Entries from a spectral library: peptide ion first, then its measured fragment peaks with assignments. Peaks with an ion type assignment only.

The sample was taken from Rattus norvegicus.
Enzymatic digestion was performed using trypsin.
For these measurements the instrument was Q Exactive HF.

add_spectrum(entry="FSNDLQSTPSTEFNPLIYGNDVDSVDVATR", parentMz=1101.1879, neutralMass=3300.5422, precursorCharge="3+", msms=[(1733.873,190,"y16"),(1568.687,80,"b14"),(1523.736,285,"y14"),(1410.651,999,"y13"),(1393.627,115,"y13-17"),(1307.577,68,"b12"),(1247.588,768,"y12"),(1230.563,78,"y12-17"),(1190.566,194,"y11"),(1076.524,177,"y10"),(961.496,310,"y9"),(893.401,126,"b8"),(876.379,55,"b8-17"),(875.391,80,"b8-18"),(862.427,356,"y8"),(747.400,422,"y7"),(705.322,128,"b6"),(676.294,299,"internal-PSTEFN"),(577.262,89,"b5"),(562.251,74,"internal-PSTEF"),(561.299,129,"y5"),(549.268,65,"a5"),(464.178,135,"b4"),(446.272,301,"y4"),(415.182,71,"internal-PSTE"),(347.204,153,"y3"),(324.228,61,"internal-PLI"),(317.109,81,"internal-SND"),(262.119,54,"internal-FN"),(211.144,184,"internal-PL"),(183.149,169,"internal-PL-28"),(175.119,95,"y1"),(136.076,87,"imm(Y)"),(120.081,242,"imm(F)")])
Confidence in the match: 99%

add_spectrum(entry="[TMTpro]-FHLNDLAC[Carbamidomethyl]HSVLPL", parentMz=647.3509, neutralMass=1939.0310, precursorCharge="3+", msms=[(1580.799,124,"b11-18"),(1499.740,578,"b10"),(1481.729,999,"b10-18"),(1471.745,304,"y13-17"),(1412.707,320,"b9"),(1384.713,415,"a9"),(1275.649,515,"b8"),(1247.655,263,"a8"),(1115.618,638,"b7"),(1044.582,386,"b6"),(1016.586,135,"a6"),(931.496,620,"b5"),(816.469,134,"b4"),(702.426,173,"b3"),(589.341,497,"b2"),(561.348,137,"a2"),(452.283,261,"b1"),(305.215,142,"tag ion"),(229.155,985,"y2"),(120.081,419,"imm(F)"),(110.071,957,"imm(H)")])
Confidence in the match: 99%

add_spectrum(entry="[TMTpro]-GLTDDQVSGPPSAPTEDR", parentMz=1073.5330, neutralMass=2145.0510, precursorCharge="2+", msms=[(1784.828,114,"y17"),(1671.744,236,"y16"),(1570.698,165,"y15"),(1529.777,145,"b13"),(1455.671,711,"y14"),(1340.645,999,"y13"),(1323.618,242,"y13-17"),(1212.586,268,"y12"),(1177.602,380,"b9"),(1159.590,141,"b9-18"),(1120.582,283,"b8"),(1113.517,700,"y11"),(1033.549,466,"b7"),(1026.485,483,"y10"),(1005.555,111,"a7"),(969.464,566,"y9"),(934.481,474,"b6"),(872.410,190,"y8"),(806.421,757,"b5"),(691.394,406,"b4"),(688.326,188,"y6"),(617.289,443,"y5"),(600.262,125,"y5-17"),(576.367,127,"b3"),(475.320,218,"b2"),(447.325,110,"a2"),(362.236,210,"b1"),(290.146,210,"y2"),(175.119,491,"y1")])
Confidence in the match: 99%

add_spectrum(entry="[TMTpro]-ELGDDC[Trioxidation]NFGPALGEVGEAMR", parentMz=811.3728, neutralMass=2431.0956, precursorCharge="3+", msms=[(1303.543,55,"b9"),(1286.518,52,"b9-17"),(1246.522,96,"b8"),(1186.589,219,"y12"),(1129.568,363,"y11"),(1099.454,93,"b7"),(1032.514,158,"y10"),(985.411,52,"b6"),(961.477,376,"y9"),(848.393,999,"y8"),(834.416,192,"b5"),(791.371,113,"y7"),(719.390,106,"b4"),(662.329,205,"y6"),(604.362,80,"b3"),(563.261,185,"y5"),(547.341,381,"b2"),(529.331,34,"b2-18"),(434.257,462,"b1"),(377.197,80,"y3"),(305.214,31,"tag ion"),(226.119,95,"internal-GPA"),(175.119,87,"y1"),(169.097,119,"internal-PA"),(155.081,86,"internal-GP"),(141.102,102,"internal-PA-28"),(120.081,498,"imm(F)")])
Confidence in the match: 90%